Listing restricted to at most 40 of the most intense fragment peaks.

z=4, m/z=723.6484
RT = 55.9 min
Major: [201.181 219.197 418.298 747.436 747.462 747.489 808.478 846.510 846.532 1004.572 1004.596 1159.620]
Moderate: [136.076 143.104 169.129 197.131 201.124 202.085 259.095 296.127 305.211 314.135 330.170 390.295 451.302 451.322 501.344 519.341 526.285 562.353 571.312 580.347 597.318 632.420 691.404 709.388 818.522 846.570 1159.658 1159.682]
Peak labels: {"y1 +K[iTRAQ8plex]": 451.322, "y4 +VEE": 808.478, "y6 +PV": 1004.596, "b1 +[iTRAQ8plex]-I": 418.298, "b2 +T": 519.341, "b3 +L": 632.420, "b4 +D": 747.462, "b5 +V": 846.532, "b8 +PSE": 1159.658, "y2-18": 562.353, "y3-18": 691.404, "b2-18": 501.344, "a1": 390.295, "internal PSE-18": 296.127, "internal PSE": 314.135, "internal TLD": 330.170}
Leading candidate: [iTRAQ8plex]-ITLDVPSELVALSNMPVVEEK[iTRAQ8plex]
Confidence in the match: 0.90
Other contenders: none in contention
Modifications: an iTRAQ 8-plex tag on the N-terminus and an iTRAQ 8-plex tag on K21; Molecular formula: C115[13C]14H219N29[15N]2O40S; Calculated monoisotopic mass: 2890.6187 Da; Precursor error: -18.7 ppm; Bond coverage: 9 of 20; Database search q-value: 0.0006; Neutral mass: 2890.564 Da; Order taken from the database: P6-E8, L9-M15, P16-V17, V18-E20

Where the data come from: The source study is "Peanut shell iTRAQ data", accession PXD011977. Sample source (organism): Arachis hypogaea. Recorded for this sample: run type: fraction series; material: shell; extract: high-pH reversed-phase peptide fraction; itraq channels: mixed treatment conditions. Proteolytic enzyme: trypsin. These spectra were measured on TripleTOF 5600.